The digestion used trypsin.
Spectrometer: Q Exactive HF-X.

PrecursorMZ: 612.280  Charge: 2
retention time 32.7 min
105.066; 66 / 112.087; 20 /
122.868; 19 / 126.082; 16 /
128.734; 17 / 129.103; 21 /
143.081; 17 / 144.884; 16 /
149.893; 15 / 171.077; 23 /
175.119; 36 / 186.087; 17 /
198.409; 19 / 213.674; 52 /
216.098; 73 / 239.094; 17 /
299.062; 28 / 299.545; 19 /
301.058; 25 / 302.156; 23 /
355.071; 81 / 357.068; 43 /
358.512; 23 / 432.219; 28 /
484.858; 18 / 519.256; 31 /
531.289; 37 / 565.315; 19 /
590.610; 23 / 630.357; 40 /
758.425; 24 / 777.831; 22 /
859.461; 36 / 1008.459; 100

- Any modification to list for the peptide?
  Yes. On the peptide: methylthio (MMTS) blocking on C3.

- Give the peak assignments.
  112.087 R-NH3 immonium | 175.119 y1 | 216.098 b2 | 432.219 y3 | 531.289 y4 | 630.357 y5 | 758.425 y6 | 859.461 y7 | 1008.459 y8

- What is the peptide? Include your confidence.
  SQC(mmts)TQVVQER
ID confidence: 99%

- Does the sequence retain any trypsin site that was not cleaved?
  No missed cleavages.